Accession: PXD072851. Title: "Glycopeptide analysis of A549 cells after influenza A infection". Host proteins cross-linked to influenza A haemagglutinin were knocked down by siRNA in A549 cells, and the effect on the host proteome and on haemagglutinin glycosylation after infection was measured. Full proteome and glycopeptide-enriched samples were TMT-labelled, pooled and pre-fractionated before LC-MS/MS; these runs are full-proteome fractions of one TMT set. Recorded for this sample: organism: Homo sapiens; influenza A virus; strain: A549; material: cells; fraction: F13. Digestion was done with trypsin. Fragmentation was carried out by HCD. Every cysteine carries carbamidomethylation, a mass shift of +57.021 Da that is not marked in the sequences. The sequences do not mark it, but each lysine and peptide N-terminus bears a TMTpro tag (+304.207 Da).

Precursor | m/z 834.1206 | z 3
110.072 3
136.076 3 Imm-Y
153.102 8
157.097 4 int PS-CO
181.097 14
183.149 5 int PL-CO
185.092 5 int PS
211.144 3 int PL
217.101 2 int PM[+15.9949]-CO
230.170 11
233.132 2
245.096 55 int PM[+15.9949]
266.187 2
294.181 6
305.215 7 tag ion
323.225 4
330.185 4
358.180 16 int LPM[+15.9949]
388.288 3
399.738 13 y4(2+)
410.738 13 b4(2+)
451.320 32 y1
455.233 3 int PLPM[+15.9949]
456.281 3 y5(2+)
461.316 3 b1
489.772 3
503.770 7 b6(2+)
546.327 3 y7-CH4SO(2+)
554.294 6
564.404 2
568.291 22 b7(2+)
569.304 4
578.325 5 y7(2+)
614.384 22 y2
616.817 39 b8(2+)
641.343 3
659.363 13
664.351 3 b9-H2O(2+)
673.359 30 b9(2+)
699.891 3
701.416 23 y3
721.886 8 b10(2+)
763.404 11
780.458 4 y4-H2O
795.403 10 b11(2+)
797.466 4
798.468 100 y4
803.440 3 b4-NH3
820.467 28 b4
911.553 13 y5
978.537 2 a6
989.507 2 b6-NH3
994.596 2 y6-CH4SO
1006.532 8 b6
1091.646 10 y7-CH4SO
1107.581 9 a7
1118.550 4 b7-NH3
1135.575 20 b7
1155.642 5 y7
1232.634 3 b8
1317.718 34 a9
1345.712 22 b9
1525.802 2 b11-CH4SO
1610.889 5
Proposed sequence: RLMDGEEPLPM[+15.9949]LPSYK
P(correct): 0.99
Calculated monoisotopic mass: 2499.3362 Da
Mass error: +1.5 ppm
Protein's organism: Homo sapiens
Measured neutral mass: 2499.340 Da